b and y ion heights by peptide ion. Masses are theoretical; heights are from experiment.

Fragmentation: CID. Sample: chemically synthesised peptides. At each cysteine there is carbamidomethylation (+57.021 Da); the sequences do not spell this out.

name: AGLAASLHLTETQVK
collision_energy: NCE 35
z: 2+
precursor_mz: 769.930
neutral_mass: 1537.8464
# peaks
mz=242.150; ab=4; ion=b3 / mz=246.181; ab=3; ion=y2 / mz=313.187; ab=6; ion=b4 / mz=361.203; ab=1; ion=b8++ / mz=374.240; ab=3; ion=y3
mz=384.224; ab=5; ion=b5 / mz=417.745; ab=1; ion=b9++ / mz=468.269; ab=1; ion=b10++ / mz=471.256; ab=4; ion=b6 / mz=475.287; ab=24; ion=y4
mz=478.264; ab=7; ion=y8++ / mz=532.790; ab=1; ion=b11++ / mz=534.806; ab=1; ion=y9++ / mz=578.322; ab=9; ion=y10++ / mz=583.314; ab=4; ion=b12++
mz=584.340; ab=5; ion=b7 / mz=604.330; ab=14; ion=y5 / mz=613.841; ab=10; ion=y11++ / mz=647.344; ab=5; ion=b13++ / mz=649.359; ab=17; ion=y12++
mz=696.878; ab=4; ion=b14++ / mz=705.378; ab=50; ion=y6 / mz=705.901; ab=50; ion=y13++ / mz=721.399; ab=26; ion=b8 / mz=734.412; ab=8; ion=y14++
mz=818.462; ab=46; ion=y7 / mz=834.483; ab=29; ion=b9 / mz=935.531; ab=11; ion=b10 / mz=955.521; ab=100; ion=y8 / mz=1064.573; ab=23; ion=b11
mz=1068.605; ab=27; ion=y9 / mz=1155.637; ab=42; ion=y10 / mz=1165.621; ab=5; ion=b12 / mz=1226.674; ab=18; ion=y11 / mz=1293.680; ab=10; ion=b13
mz=1297.711; ab=5; ion=y12 / mz=1392.748; ab=14; ion=b14 / mz=1410.795; ab=1; ion=y13 / mz=1467.817; ab=1; ion=y14

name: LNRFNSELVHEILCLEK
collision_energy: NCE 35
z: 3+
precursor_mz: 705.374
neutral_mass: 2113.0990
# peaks
mz=228.134; ab=1; ion=b2 / mz=266.156; ab=1; ion=b4++ / mz=275.139; ab=1; ion=y4++ / mz=276.155; ab=6; ion=y2 / mz=323.177; ab=1; ion=b5++
mz=384.235; ab=2; ion=b3 / mz=388.223; ab=1; ion=y6++ / mz=389.239; ab=5; ion=y3 / mz=452.744; ab=1; ion=y7++ / mz=487.756; ab=8; ion=b8++
mz=521.273; ab=94; ion=y8++ / mz=531.304; ab=3; ion=b4 / mz=537.291; ab=3; ion=b9++ / mz=549.270; ab=17; ion=y4 / mz=570.808; ab=15; ion=y9++
mz=605.820; ab=52; ion=b10++ / mz=627.350; ab=20; ion=y10++ / mz=645.347; ab=10; ion=b5 / mz=662.354; ab=35; ion=y5 / mz=670.341; ab=100; ion=b11++
mz=726.883; ab=43; ion=b12++ / mz=732.379; ab=2; ion=b6 / mz=735.387; ab=4; ion=y12++ / mz=775.438; ab=64; ion=y6 / mz=783.425; ab=44; ion=b13++
mz=792.409; ab=9; ion=y13++ / mz=861.421; ab=35; ion=b7 / mz=863.441; ab=39; ion=b14++ / mz=865.943; ab=8; ion=y14++ / mz=904.481; ab=78; ion=y7
mz=919.983; ab=18; ion=b15++ / mz=974.505; ab=38; ion=b8 / mz=984.504; ab=68; ion=b16++ / mz=1041.540; ab=61; ion=y8 / mz=1073.574; ab=91; ion=b9
mz=1140.608; ab=8; ion=y9 / mz=1210.633; ab=3; ion=b10 / mz=1253.692; ab=2; ion=y10 / mz=1339.675; ab=2; ion=b11 / mz=1382.735; ab=1; ion=y11
mz=1452.759; ab=2; ion=b12 / mz=1565.844; ab=1; ion=b13

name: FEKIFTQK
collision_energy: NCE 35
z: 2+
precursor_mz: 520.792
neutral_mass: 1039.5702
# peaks
mz=147.113; ab=1; ion=y1 / mz=262.147; ab=1; ion=y4++ / mz=275.171; ab=4; ion=y2 / mz=277.118; ab=27; ion=b2 / mz=333.186; ab=1; ion=b5++
mz=376.219; ab=19; ion=y3 / mz=382.737; ab=54; ion=y6++ / mz=405.213; ab=14; ion=b3 / mz=447.258; ab=14; ion=y7++ / mz=447.740; ab=14; ion=b7++
mz=518.297; ab=1; ion=b4 / mz=523.287; ab=1; ion=y4 / mz=636.372; ab=82; ion=y5 / mz=665.366; ab=14; ion=b5 / mz=764.466; ab=100; ion=y6
mz=766.413; ab=9; ion=b6 / mz=893.509; ab=7; ion=y7 / mz=894.472; ab=17; ion=b7

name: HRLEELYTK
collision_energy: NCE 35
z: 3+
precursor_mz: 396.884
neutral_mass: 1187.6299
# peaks
mz=147.113; ab=27; ion=y1 / mz=204.129; ab=3; ion=b3++ / mz=206.116; ab=1; ion=y3++ / mz=248.160; ab=12; ion=y2 / mz=262.658; ab=2; ion=y4++
mz=268.651; ab=24; ion=b4++ / mz=294.167; ab=8; ion=b2 / mz=327.179; ab=1; ion=y5++ / mz=333.172; ab=49; ion=b5++ / mz=389.714; ab=59; ion=b6++
mz=407.251; ab=2; ion=b3 / mz=411.224; ab=17; ion=y3 / mz=448.242; ab=6; ion=y7++ / mz=471.246; ab=100; ion=b7++ / mz=521.769; ab=56; ion=b8++
mz=524.308; ab=16; ion=y4 / mz=526.293; ab=26; ion=y8++ / mz=536.294; ab=6; ion=b4 / mz=653.350; ab=9; ion=y5 / mz=665.337; ab=14; ion=b5
mz=778.421; ab=41; ion=b6 / mz=782.393; ab=1; ion=y6 / mz=895.477; ab=3; ion=y7 / mz=941.484; ab=11; ion=b7

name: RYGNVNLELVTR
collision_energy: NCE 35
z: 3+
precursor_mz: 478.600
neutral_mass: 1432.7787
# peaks
mz=175.119; ab=5; ion=y1 / mz=188.121; ab=1; ion=y3++ / mz=244.663; ab=9; ion=y4++ / mz=246.122; ab=1; ion=b4++ / mz=276.167; ab=30; ion=y2
mz=295.656; ab=9; ion=b5++ / mz=309.184; ab=5; ion=y5++ / mz=320.172; ab=1; ion=b2 / mz=352.677; ab=21; ion=b6++ / mz=365.727; ab=21; ion=y6++
mz=375.235; ab=78; ion=y3 / mz=377.193; ab=2; ion=b3 / mz=409.219; ab=78; ion=b7++ / mz=422.748; ab=10; ion=y7++ / mz=473.741; ab=1; ion=b8++
mz=488.319; ab=100; ion=y4 / mz=491.236; ab=17; ion=b4 / mz=529.304; ab=1; ion=y9++ / mz=530.283; ab=46; ion=b9++ / mz=557.814; ab=1; ion=y10++
mz=579.817; ab=34; ion=b10++ / mz=590.305; ab=16; ion=b5 / mz=617.362; ab=70; ion=y5 / mz=630.341; ab=14; ion=b11++ / mz=639.346; ab=1; ion=y11++
mz=704.347; ab=27; ion=b6 / mz=730.446; ab=21; ion=y6 / mz=817.432; ab=10; ion=b7 / mz=844.489; ab=5; ion=y7 / mz=943.557; ab=1; ion=y8
mz=946.474; ab=6; ion=b8 / mz=1059.558; ab=1; ion=b9

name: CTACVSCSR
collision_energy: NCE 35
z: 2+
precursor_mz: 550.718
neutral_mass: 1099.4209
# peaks
mz=175.119; ab=6; ion=y1 / mz=255.110; ab=1; ion=y4++ / mz=262.086; ab=23; ion=b2 / mz=262.151; ab=23; ion=y2 / mz=304.645; ab=1; ion=y5++
mz=333.123; ab=32; ion=b3 / mz=384.660; ab=3; ion=y6++ / mz=420.179; ab=5; ion=y7++ / mz=422.182; ab=25; ion=y3 / mz=470.702; ab=6; ion=y8++
mz=493.153; ab=20; ion=b4 / mz=509.214; ab=100; ion=y4 / mz=592.222; ab=15; ion=b5 / mz=608.282; ab=44; ion=y5 / mz=679.254; ab=8; ion=b6
mz=768.313; ab=89; ion=y6 / mz=839.284; ab=75; ion=b7 / mz=839.350; ab=75; ion=y7 / mz=926.316; ab=7; ion=b8 / mz=940.398; ab=7; ion=y8

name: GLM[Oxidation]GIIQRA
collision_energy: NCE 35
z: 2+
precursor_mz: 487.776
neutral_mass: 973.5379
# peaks
mz=171.113; ab=2; ion=b2 / mz=244.153; ab=1; ion=y4++ / mz=246.156; ab=18; ion=y2 / mz=318.148; ab=12; ion=b3 / mz=329.206; ab=1; ion=y6++
mz=374.215; ab=30; ion=y3 / mz=375.170; ab=12; ion=b4 / mz=402.723; ab=100; ion=y7++ / mz=443.252; ab=45; ion=b8++ / mz=459.266; ab=2; ion=y8++
mz=600.383; ab=7; ion=y5 / mz=601.338; ab=23; ion=b6 / mz=657.404; ab=40; ion=y6 / mz=729.396; ab=12; ion=b7 / mz=804.440; ab=8; ion=y7
mz=885.497; ab=1; ion=b8

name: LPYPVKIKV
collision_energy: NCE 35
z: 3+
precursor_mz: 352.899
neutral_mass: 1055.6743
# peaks
mz=118.086; ab=1; ion=y1 / mz=180.136; ab=1; ion=y3++ / mz=211.144; ab=1; ion=b2 / mz=244.184; ab=1; ion=y4++ / mz=246.181; ab=1; ion=y2
mz=293.718; ab=1; ion=y5++ / mz=342.244; ab=1; ion=y6++ / mz=359.265; ab=1; ion=y3 / mz=374.207; ab=1; ion=b3 / mz=406.257; ab=1; ion=b7++
mz=423.776; ab=9; ion=y7++ / mz=470.305; ab=1; ion=b8++ / mz=471.260; ab=1; ion=b4 / mz=472.302; ab=100; ion=y8++ / mz=487.360; ab=1; ion=y4
mz=570.329; ab=1; ion=b5 / mz=586.429; ab=1; ion=y5 / mz=683.481; ab=9; ion=y6 / mz=698.424; ab=1; ion=b6 / mz=811.508; ab=1; ion=b7
mz=846.545; ab=1; ion=y7

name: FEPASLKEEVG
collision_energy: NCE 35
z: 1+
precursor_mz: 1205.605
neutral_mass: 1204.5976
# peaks
mz=374.171; ab=1; ion=b3 / mz=433.193; ab=1; ion=y4 / mz=445.208; ab=1; ion=b4 / mz=532.240; ab=1; ion=b5 / mz=561.288; ab=7; ion=y5
mz=645.324; ab=7; ion=b6 / mz=674.372; ab=3; ion=y6 / mz=761.404; ab=4; ion=y7 / mz=773.419; ab=3; ion=b7 / mz=832.441; ab=1; ion=y8
mz=902.462; ab=17; ion=b8 / mz=929.494; ab=44; ion=y9 / mz=1031.504; ab=44; ion=b9 / mz=1058.536; ab=1; ion=y10 / mz=1130.573; ab=100; ion=b10